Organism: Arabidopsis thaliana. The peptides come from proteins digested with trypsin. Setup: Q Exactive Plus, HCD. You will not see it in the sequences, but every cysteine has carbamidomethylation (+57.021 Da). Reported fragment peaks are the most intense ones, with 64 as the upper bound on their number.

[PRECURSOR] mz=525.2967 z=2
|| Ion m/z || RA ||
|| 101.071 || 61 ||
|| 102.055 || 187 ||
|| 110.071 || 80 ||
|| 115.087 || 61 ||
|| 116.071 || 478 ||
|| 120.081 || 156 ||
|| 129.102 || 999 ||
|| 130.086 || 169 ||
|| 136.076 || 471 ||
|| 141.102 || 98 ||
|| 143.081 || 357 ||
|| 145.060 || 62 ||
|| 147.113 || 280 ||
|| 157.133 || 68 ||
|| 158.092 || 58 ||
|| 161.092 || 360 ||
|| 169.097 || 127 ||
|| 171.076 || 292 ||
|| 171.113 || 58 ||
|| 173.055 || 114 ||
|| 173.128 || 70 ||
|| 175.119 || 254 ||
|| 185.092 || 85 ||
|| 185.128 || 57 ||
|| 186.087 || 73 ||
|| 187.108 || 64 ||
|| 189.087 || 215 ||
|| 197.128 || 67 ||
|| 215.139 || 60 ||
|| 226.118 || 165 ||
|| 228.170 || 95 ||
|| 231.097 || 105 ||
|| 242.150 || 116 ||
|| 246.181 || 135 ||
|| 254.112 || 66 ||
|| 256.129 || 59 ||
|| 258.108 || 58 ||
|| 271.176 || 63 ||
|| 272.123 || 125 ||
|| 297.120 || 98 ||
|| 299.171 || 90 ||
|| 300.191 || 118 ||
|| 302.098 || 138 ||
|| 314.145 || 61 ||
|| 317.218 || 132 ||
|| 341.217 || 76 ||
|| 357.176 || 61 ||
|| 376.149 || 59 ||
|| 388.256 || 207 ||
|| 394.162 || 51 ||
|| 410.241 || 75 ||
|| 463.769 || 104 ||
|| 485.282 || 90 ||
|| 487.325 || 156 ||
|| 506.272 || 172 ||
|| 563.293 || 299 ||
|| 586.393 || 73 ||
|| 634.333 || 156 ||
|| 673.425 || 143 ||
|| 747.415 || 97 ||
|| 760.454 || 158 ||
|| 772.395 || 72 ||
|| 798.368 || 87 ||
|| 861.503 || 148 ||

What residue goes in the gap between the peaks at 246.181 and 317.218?
The match is alanine (A): gap 71.037, residue mass 71.037.

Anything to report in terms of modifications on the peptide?
No modification to report.

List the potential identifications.
STTSSVVAAVK (near certain)

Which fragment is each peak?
{"129.102": "y1-H2O", "130.086": "y1-NH3", "147.113": "y1", "161.092": "a2", "171.076": "b2-H2O", "189.087": "b2", "228.170": "y2-H2O", "242.150": "internal VAA", "246.181": "y2", "272.123": "b3-H2O", "300.191": "y3-NH3", "317.218": "y3", "341.217": "internal VVAA", "388.256": "y4", "487.325": "y5", "586.393": "y6", "673.425": "y7", "760.454": "y8", "861.503": "y9"}

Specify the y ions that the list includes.
y1, y2, y3, y4, y5, y6, y7, y8 and y9.